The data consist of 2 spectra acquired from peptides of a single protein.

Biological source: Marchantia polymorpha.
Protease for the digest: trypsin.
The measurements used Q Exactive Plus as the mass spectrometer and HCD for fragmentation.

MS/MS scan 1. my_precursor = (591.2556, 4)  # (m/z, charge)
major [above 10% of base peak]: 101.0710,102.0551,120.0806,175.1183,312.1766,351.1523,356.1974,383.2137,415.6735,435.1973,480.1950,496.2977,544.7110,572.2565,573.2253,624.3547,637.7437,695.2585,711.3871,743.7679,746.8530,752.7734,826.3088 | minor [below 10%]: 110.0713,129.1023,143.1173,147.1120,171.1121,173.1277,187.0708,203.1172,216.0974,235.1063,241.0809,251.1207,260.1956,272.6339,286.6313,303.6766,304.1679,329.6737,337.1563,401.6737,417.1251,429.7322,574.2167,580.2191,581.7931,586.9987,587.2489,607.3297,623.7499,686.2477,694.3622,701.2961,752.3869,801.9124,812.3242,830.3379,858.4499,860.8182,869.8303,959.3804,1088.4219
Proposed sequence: RYDHEEEEGEDDFSQLAHR
Match confidence: almost certain, 99%
Also possible: none found
Annotation: 175.1183 (y1 +R), 312.1766 (y2 +H), 383.2137 (y3 +A), 496.2977 (y4 +L), 624.3547 (y5 +Q), 711.3871 (y6 +S), 356.1974 (y6++), 858.4499 (y7 +F), 429.7322 (y7++), 435.1973 (b3 +RYD), 572.2565 (b4 +H), 286.6313 (b4++), 701.2961 (b5 +E), 351.1523 (b5++), 830.3379 (b6 +E), 415.6735 (b6++), 959.3804 (b7 +E), 480.1950 (b7++), 1088.4219 (b8 +E), 544.7110 (b8++), 573.2253 (b9++ +G), 637.7437 (b10++ +E), 695.2585 (b11++ +D), 752.7734 (b12++ +D), 826.3088 (b13++ +F), 869.8303 (b14++ +S), 580.2191 (b14+++), 607.3297 (y5-NH3), 304.1679 (y5-NH3++), 694.3622 (y6-NH3), 812.3242 (b6-H2O), 743.7679 (b12-H2O++), 860.8182 (b14-H2O++), 586.9987 (precursor-NH3++++), 187.0708 (internal EG), 216.0974 (internal SQ), 235.1063 (internal FS), 417.1251 (internal GEDD), 101.0710 (imm. Q), 102.0551 (imm. E), 110.0713 (imm. H), 120.0806 (imm. F), 587.2489 (precursor-NH3++++ M+1)

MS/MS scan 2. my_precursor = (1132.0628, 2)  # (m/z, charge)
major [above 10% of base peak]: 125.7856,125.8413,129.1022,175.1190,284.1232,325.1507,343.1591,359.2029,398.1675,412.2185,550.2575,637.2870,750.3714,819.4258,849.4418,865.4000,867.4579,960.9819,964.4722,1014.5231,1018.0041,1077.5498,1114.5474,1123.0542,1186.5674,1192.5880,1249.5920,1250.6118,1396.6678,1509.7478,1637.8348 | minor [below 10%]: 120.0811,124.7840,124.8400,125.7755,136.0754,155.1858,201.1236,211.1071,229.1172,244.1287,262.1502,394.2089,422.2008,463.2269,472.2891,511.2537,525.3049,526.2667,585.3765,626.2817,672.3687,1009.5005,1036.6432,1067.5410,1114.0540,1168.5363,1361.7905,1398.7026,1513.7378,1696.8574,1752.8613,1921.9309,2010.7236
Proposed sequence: EVNPADKLFGDLVDLSSSNSR
Match confidence: almost certain, 99%
Also possible: none found
Annotation: 175.1190 (y1 +R), 262.1502 (y2 +S), 463.2269 (y4 +SN), 550.2575 (y5 +S), 637.2870 (y6 +S), 750.3714 (y7 +L), 865.4000 (y8 +D), 964.4722 (y9 +V), 1077.5498 (y10 +L), 1192.5880 (y11 +D), 1249.5920 (y12 +G), 1396.6678 (y13 +F), 1509.7478 (y14 +L), 1637.8348 (y15 +K), 819.4258 (y15++), 1752.8613 (y16 +D), 960.9819 (y18++ +PA), 1018.0041 (y19++ +N), 1067.5410 (y20++ +V), 229.1172 (b2 +EV), 343.1591 (b3 +N), 511.2537 (b5 +PA), 626.2817 (b6 +D), 867.4579 (b8 +KL), 1014.5231 (b9 +F), 1186.5674 (b11 +GD), 1398.7026 (b13 +LV), 1513.7378 (b14 +D), 1009.5005 (y19-NH3++), 211.1071 (b2-H2O), 325.1507 (b3-H2O), 422.2008 (b4-H2O), 849.4418 (b8-H2O), 1696.8574 (b16-NH3), 201.1236 (a2), 1123.0542 (precursor-H2O++), 244.1287 (internal DK), 284.1232 (internal PAD), 398.1675 (internal NPAD), 412.2185 (internal PADK), 525.3049 (internal PADKL), 672.3687 (internal PADKLF), 120.0811 (imm. F)

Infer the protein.
VHS domain-containing protein (AXG93_1276s1050, A0A176WGY4).

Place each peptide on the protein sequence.
RYDHEEEEGEDDFSQLAHR (289-307), EVNPADKLFGDLVDLSSSNSR (632-652).

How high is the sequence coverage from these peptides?
Sequence coverage: 40/668 residues, 6%.